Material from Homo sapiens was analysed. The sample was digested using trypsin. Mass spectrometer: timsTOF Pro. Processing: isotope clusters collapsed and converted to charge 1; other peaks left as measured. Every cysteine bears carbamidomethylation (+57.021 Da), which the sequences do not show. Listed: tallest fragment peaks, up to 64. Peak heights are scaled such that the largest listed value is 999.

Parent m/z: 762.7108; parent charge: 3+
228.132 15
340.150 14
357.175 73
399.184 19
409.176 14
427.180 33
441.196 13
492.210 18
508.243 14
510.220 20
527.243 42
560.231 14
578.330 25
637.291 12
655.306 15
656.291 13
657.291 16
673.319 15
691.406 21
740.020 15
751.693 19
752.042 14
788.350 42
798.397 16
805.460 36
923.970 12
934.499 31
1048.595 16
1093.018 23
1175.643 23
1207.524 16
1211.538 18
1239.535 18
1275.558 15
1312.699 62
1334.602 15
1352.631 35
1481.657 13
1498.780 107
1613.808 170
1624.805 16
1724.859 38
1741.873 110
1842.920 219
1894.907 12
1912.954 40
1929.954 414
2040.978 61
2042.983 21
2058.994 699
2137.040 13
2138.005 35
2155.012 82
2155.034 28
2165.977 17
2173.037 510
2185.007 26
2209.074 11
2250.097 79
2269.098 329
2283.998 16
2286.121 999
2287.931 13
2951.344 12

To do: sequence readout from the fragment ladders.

The uncharged mass of the precursor at m/z 762.7108 (3+) is 2285.111 Da.

y ladder, starting at 19.018 for water plus a proton, read from the C-terminus:
y? 578.330: +559.312 = a stretch of undetermined residues
y? 691.406: +113.076 = L/I
y? 805.460: +114.054 = N
y? 934.499: +129.039 = E
y? 1175.643: +241.144 = tentatively L/I + Q, order unknown
y? 1312.699: +137.056 = H
y? 1498.780: +186.081 = W
y? 1613.808: +115.028 = perhaps D
y? 1741.873: +128.065 = Q
y? 1842.920: +101.047 = T
y? 1929.954: +87.034 = S
y? 2058.994: +129.040 = E
y? 2173.037: +114.043 = N
From the last y ion up to MH+: 113.08 = L/I

Start at 1.007 (a proton) and follow the b series from the N-terminus:
b2 228.132: +227.125 = tentatively A + R, or L/I + N, or Q + V, order unknown
b3 357.175: +129.043 = E
b? 673.319: +316.144 = tentatively C(+57.02) + R, order unknown
b? 788.350: +115.031 = perhaps D
b? 1239.535: +451.185 = a stretch of undetermined residues
b? 1352.631: +113.096 = L/I
b? 1481.657: +129.026 = E

Given the precursor mass, the b ion at 1239.535 and the y ion at 1175.643 break bonds that are 128.05 apart: Q

The steps fix LNESTQ[gap 115.031]WHQLENL[gap 559.312], where a mass stands for residues that they leave open. L is written for L/I.

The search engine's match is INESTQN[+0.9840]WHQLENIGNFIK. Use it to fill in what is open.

- N[+0.9840]: calculated 115.027, observed 115.031
- GNFIK: calculated 559.312, observed 559.312
Its calculated mass is 2285.108 Da, and the precursor gives 2285.111.

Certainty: firm, 99%
Identified fragments:
578.330: y(5)
691.406: y(6)
805.460: y(7)
934.499: y(8)
1175.643: y(10)
1312.699: y(11)
1498.780: y(12)
1613.808: y(13)
1741.873: y(14)
1842.920: y(15)
1929.954: y(16)
2058.994: y(17)
2173.037: y(18)
228.132: b(2)
357.175: b(3)
673.319: b(6)
788.350: b(7)
1239.535: b(10)
1352.631: b(11)
1481.657: b(12)
798.397: y(13)-18^2
1724.859: y(14)-17
1912.954: y(16)-17
2040.978: y(17)-18
2155.012: y(18)-18
340.150: b(3)-17
427.180: b(4)-17
527.243: b(5)-18
655.306: b(6)-18
656.291: b(6)-17
1334.602: b(11)-18
1211.538: a(10)
2286.121: p